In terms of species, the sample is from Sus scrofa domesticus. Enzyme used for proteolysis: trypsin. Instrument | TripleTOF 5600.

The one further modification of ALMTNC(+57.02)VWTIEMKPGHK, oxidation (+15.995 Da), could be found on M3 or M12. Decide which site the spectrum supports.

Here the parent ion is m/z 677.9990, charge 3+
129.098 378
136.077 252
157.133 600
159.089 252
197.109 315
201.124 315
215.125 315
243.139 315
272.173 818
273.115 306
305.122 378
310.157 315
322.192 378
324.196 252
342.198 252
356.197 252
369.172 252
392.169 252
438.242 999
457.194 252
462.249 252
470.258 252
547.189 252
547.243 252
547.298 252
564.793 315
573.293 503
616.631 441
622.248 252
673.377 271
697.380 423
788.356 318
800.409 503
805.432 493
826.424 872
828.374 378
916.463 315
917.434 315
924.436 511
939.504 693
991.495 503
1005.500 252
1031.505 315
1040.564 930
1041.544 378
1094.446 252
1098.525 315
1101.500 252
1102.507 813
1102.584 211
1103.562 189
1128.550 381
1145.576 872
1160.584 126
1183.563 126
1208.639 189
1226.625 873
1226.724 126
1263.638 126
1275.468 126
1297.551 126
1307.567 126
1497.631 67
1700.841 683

The site is M3: ALM(+15.99)TNC(+57.02)VWTIEMKPGHK. When tested against y7 at 826.424, y9 at 1040.564 and y10 at 1226.625, the placement at M3 holds and the placement at M12 does not.

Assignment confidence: near certain, 99%
Ion assignments:
| m/z | ion |
|---|---|
| 157.133 | a2 |
| 159.089 | immonium W |
| 438.242 | y4 |
| 470.258 | y8++ |
| 697.380 | y6 |
| 788.356 | b7-H2O |
| 826.424 | y7 |
| 924.436 | y15++ |
| 939.504 | y8 |
| 1040.564 | y9 |
| 1208.639 | y10-H2O |
| 1226.625 | y10 |
| 1700.841 | y14 |